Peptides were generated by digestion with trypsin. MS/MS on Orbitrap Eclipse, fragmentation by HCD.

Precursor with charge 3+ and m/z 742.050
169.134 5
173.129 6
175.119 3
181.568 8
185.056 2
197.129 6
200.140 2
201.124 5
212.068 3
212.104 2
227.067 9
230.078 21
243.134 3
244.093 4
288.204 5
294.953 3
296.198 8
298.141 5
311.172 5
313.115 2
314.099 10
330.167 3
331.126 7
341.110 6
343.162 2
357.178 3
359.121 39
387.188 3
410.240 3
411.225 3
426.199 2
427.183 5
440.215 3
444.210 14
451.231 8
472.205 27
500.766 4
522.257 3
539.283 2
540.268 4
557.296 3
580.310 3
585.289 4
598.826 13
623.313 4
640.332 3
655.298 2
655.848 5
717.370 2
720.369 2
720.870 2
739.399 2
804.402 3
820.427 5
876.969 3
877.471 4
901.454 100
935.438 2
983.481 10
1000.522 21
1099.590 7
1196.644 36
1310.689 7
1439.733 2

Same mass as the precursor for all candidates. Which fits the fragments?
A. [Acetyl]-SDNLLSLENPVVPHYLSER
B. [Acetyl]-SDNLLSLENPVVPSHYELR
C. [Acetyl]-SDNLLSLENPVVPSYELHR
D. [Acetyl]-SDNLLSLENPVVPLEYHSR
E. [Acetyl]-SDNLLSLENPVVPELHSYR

B

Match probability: 0.99
Marked peaks: 901.45 y(7), 359.12 b(3), 1196.64 y(10), 472.21 b(4), 1000.52 y(8), 230.08 internal DN, 444.21 a(4), 598.83 y(10)^2+, 227.07 b(2)-H2O, 451.23 y(7)^2+, 296.20 internal PVV, 1310.69 y(11), 331.13 a(3), 1099.59 y(9), 197.13 internal PV, 173.13 internal LS-CO, 341.11 b(3)-H2O, 169.13 internal PV-CO, 655.85 y(11)^2+, 311.17 internal NPV, 820.43 y(14)^2+, 201.12 internal LS, 288.20 y(2), 500.77 y(8)^2+, 877.47 y(15)^2+ M+1, 585.29 b(5), 244.09 internal EN, 804.40 y(6), 357.18 internal LEN, 330.17 internal SLE, 410.24 internal NPVV, 876.97 y(15)^2+, 580.31 y(4), 440.22 internal ENPV, 175.12 y(1), 243.13 internal LE, 557.30 a(5), 1439.73 y(12), 720.87 y(12)^2+ M+1, 343.16 internal DNL, 655.30 b(6)-NH3, 720.37 y(12)^2+, 717.37 y(5), 212.10 internal NP